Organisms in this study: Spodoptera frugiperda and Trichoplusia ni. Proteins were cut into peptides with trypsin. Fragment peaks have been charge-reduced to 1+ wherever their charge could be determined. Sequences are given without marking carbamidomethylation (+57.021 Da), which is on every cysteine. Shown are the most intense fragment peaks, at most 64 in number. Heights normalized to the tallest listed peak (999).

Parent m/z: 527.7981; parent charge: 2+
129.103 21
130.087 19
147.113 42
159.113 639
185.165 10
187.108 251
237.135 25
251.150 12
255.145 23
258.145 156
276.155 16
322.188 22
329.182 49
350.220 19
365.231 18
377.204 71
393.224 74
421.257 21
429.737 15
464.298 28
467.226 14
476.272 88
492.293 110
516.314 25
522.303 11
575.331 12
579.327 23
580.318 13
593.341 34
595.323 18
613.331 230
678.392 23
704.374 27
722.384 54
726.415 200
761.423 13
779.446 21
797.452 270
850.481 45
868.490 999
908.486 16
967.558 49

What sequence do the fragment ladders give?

Precursor (2+) at m/z 527.7981: neutral mass 1053.582 Da.

The y series goes from the C-terminus, and its starting value is water plus a proton (19.018):
y1 147.113: +128.095 = K
y2 276.155: +129.042 = E
y3 377.204: +101.049 = T
y4 476.272: +99.068 = V
y5 613.331: +137.059 = H
y6 726.415: +113.084 = L/I
y7 797.452: +71.037 = A
y8 868.490: +71.038 = A
y9 967.558: +99.068 = V
From the end of the y ladder to the whole peptide (MH+): 87.03 = S

b ladder (N-terminus first), start = proton (1.007):
b2 187.108: +186.101 = a gap consistent with S + V
b3 258.145: +71.037 = A
b4 329.182: +71.037 = A
b6 579.327: +250.145 = a gap consistent with H + L/I
b7 678.392: +99.065 = V
b8 779.446: +101.054 = T
b9 908.486: +129.040 = E
Gap from the last b ion to MH+ - H2O: 128.09 = K

The assignment is SVAALHVTEK, and calculation gives its mass as 1053.582 Da. The steps do not tell L from I, so the letters chosen there are not shown by the ladders.

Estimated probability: 99%
Annotation: 129.10 y1-H2O+; 130.09 y1-NH3+; 147.11 y1+; 159.11 a2+; 187.11 b2+; 237.14 internal-HV; 251.15 internal-LH; 258.15 b3+; 276.16 y2+; 322.19 internal-ALH; 329.18 b4+; 350.22 internal-LHV; 377.20 y3+; 393.22 internal-AALH; 421.26 internal-ALHV; 467.23 internal-HVTE; 476.27 y4+; 579.33 b6+; 595.32 y5-H2O+; 613.33 y5+; 678.39 b7+; 726.42 y6+; 779.45 b8+; 797.45 y7+; 850.48 y8-H2O+; 868.49 y8+; 908.49 b9+; 967.56 y9+